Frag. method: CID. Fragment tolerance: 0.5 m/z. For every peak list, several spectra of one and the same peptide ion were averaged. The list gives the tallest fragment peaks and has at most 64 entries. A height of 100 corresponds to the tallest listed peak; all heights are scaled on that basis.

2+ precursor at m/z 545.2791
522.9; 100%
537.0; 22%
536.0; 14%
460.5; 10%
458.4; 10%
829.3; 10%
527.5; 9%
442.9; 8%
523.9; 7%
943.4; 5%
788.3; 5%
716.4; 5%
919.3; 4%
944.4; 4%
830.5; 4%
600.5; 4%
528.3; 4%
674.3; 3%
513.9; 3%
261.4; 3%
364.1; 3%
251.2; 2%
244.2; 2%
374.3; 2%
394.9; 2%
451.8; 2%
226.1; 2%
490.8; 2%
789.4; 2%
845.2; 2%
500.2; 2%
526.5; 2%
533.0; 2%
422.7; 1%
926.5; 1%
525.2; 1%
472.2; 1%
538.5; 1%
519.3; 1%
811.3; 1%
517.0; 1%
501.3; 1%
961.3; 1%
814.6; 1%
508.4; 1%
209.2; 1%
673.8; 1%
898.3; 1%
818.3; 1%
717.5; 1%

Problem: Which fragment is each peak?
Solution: y3 +INK (374.3); y5 +HY (674.3); y6 +N (788.3); y6 2+ (394.9); y7 +M (919.3); y7 2+ (460.5); b6 (716.4); b7 +I (829.3); b8 +N (943.4); y2-NH3 (244.2); b6 iso1 (717.5); y6 iso1 (789.4); b8 iso1 (944.4)

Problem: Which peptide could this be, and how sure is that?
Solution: GLMNHYINK (confident)

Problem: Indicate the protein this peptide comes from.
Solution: Protein Z-dependent protease inhibitor (Serpina10, Q62975), residues 195 to 203.

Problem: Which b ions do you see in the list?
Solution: b6, b7 and b8.

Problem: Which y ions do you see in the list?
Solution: y3, y5, y6 and y7.